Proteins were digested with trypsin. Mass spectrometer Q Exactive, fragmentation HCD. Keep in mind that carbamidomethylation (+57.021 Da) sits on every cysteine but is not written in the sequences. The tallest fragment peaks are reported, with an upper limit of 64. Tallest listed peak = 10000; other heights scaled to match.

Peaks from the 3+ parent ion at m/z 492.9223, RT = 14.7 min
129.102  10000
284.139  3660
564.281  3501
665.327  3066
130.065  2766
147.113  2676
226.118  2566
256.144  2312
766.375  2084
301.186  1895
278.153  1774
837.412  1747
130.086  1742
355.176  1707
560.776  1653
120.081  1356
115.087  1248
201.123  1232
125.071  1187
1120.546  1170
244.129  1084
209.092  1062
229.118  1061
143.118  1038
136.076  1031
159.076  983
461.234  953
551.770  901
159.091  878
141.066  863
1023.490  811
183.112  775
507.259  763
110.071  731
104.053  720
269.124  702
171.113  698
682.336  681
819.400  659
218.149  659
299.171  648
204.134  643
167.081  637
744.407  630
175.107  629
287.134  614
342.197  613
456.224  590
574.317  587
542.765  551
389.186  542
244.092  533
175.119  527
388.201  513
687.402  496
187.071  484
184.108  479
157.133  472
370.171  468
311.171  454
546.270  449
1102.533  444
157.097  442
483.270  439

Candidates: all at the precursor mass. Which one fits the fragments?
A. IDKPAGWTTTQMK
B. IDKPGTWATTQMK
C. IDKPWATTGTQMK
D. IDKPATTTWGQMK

Candidate C, IDKPWATTGTQMK. Matched b and y ions: 9 for A, 9 for B, 12 for C and 7 for D.

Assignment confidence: secure
Peaks accounted for: y1 = 147.113 | y2 = 278.153 | y4 = 507.259 | y5 = 564.281 | y6 = 665.327 | y7 = 766.375 | y8 = 837.412 | y9 = 1023.490 | y10 = 1120.546 | y10++ = 560.776 | y12++ = 682.336 | b2 = 229.118 | y1-H2O = 129.102 | y1-NH3 = 130.086 | y3-H2O = 388.201 | y3-NH3 = 389.186 | y5-H2O = 546.270 | y8-H2O = 819.400 | y10-H2O = 1102.533 | y10-H2O++ = 551.770 | a2 = 201.123 | int(GTQ-H2O) = 269.124 | int(GTQ) = 287.134 | int(PWA) = 355.176 | int(PWAT) = 456.224 | int(KPWA) = 483.270 | imm. M = 104.053 | imm. W = 159.091